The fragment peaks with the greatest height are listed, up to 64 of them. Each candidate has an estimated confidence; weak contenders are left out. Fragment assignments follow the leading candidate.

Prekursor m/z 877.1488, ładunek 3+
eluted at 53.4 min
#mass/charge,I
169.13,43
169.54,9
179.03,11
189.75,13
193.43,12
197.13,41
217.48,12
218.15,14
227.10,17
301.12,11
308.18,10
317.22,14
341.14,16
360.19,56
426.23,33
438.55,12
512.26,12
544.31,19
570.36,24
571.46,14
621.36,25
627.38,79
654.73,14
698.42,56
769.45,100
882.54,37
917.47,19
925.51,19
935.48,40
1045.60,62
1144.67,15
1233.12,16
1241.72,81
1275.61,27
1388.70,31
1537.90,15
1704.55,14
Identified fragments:
769.45  y9
1241.72  y13
627.38  y7
1045.60  y11
360.19  int. PVY
698.42  y8
169.13  int. VP-CO
197.13  int. VP
935.48  b9
882.54  y10
1388.70  b14
1275.61  b13
621.36  y13++
570.36  y6
544.31  int. PVYIA
917.47  b9-H2O
227.10  int. PE
341.14  int. PEGG
1144.67  y12
218.15  y2
317.22  y3
Best match: TKGASIYDVPEGGIPVYIAAGGPVVAK
ID confidence: good, 90%
Molecular formula: C121H193N29O36
Calculated mass: 2628.4163 Da
Precursor error: +3.1 ppm
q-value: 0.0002
Species: Mycolicibacterium smegmatis

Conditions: The analysed material came from Mycolicibacterium smegmatis. The sample: material: cells; genotype: CarD-FLAG; treatment: anhydrotetracycline induction; dose: 1 ng/mL anhydrotetracycline; time: stationary phase (24 h); medium: Middlebrook 7H9 with 0.2% glycerol and 0.05% Tween 80; extract: anti-FLAG immunoprecipitation eluate. Protease: trypsin. The mass spectrometer used was Orbitrap Fusion Lumos, with HCD as the fragmentation method.